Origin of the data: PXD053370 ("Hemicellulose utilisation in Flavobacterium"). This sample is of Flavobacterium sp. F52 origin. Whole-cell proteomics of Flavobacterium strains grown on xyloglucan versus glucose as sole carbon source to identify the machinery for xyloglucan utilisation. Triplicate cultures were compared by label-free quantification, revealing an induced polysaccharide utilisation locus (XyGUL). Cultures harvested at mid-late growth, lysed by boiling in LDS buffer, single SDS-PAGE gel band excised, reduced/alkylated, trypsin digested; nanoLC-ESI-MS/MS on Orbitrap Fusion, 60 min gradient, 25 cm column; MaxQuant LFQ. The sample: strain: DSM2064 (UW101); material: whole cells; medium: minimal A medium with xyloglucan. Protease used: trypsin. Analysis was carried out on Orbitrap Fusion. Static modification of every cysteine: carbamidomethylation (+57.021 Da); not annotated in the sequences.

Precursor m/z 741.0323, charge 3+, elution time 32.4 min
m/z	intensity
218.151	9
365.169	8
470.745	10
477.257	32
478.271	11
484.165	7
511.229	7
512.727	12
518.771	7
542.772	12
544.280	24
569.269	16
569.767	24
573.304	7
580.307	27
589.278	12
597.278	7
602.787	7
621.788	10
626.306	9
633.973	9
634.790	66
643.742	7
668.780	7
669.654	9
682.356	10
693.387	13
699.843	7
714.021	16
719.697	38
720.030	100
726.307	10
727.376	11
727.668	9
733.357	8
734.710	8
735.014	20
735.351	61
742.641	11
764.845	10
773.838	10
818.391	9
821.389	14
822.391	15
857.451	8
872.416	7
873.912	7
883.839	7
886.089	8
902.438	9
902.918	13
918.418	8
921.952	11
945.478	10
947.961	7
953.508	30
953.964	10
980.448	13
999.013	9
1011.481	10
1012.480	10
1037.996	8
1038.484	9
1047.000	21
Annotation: y2 +AK 218.151; y5 +YAQ 580.307; y6 +I 693.387; y8 +PY 953.508; y8^2+ 477.257; y9^2+ +M 542.772; y15^2+ 953.964; y16^2+ +D 1011.481; y17^2+ +A 1047.000; b8^2+ 512.727; b9^2+ +L 569.269; b10^2+ +M 634.790; b12^2+ +PY 764.845; b13^2+ +I 821.389; b14^2+ +Y 902.918; b17^2+ +AQA 1037.996; y17-NH3^2+ 1038.484; precursor-CH4SO^3+ 719.697; precursor-H2O^3+ 735.014; precursor-NH3^3+ 735.351
Leading candidate: KADNM(ox)RYELMPYIYAQAK (confidence 99%)
Modifications: oxidation on M5 | Molecular formula: C99H153N25O29S2 | Error: +1.9 ppm | Bond coverage: 11 of 17 | Precursor neutral mass: 2220.075 Da | Residues whose order the peaks leave open: N4-E8, P11-Y12, A15-Q16